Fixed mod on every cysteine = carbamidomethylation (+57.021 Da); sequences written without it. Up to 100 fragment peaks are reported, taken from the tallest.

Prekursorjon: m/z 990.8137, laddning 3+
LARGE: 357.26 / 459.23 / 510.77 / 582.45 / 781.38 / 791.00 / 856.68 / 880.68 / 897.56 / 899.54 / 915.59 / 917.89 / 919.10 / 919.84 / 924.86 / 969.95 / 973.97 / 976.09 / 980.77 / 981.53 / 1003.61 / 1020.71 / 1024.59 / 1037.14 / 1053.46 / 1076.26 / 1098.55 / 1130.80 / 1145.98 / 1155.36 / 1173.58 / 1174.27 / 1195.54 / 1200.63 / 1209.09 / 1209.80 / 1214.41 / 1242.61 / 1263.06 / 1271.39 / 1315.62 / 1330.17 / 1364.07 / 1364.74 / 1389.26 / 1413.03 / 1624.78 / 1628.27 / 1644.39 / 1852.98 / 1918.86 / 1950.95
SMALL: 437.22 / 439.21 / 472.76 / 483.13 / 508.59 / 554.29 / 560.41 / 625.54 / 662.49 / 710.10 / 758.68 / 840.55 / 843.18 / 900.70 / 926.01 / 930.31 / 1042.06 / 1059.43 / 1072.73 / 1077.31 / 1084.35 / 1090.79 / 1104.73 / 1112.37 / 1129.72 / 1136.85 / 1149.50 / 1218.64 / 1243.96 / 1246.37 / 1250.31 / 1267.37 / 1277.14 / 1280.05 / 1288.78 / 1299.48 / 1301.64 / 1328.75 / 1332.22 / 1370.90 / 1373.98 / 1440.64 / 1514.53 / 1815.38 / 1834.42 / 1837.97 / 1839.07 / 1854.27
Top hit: GDAPAAAAPALQLAS[Phospho]AS[Phospho]VDLPAAAQPQLPK
Estimated confidence: secure
Modified residues: phosphorylation on S15 and phosphorylation on S17
Chemical formula: C124H206N34O46P2
Precursor error: -3.6 ppm
Cleavages seen: 11 of 29
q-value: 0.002
Order taken from the database: G1-A6, P9-A14, S15-D19, P21-A23, A24-Q25, L28-P29
Assigned peaks: 357.26: y3; 483.13: b6; 554.29: b7; 582.45: y5; 781.38: y7; 976.09: b20²⁺; 1003.61: y10-NH3; 1020.71: y10; 1076.26: y21-H3PO4²⁺; 1129.72: b13-H2O; 1130.80: b24²⁺ or b13-NH3; 1145.98: b25-H3PO4²⁺; 1173.58: y22²⁺; 1195.54: b25²⁺; 1209.09: y23²⁺; 1218.64: b14; 1243.96: b26²⁺; 1315.62: y26²⁺ or b28-H3PO4²⁺; 1413.03: b29²⁺; 1624.78: b18-H3PO4; 1837.97: b19; 1839.07: b19 13C; 1852.98: b20-H3PO4; 1950.95: b20

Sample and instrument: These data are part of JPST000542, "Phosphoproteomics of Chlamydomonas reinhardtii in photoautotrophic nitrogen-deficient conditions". Sample details: organism: Chlamydomonas reinhardtii; material: cells; genotype: wild type; medium: photoautotrophic, nitrogen-deficient, air with 5% CO2. enzyme=trypsin. Mass spectrometer used: LTQ Orbitrap. The fragment scans are low resolution (about ±0.5 m/z).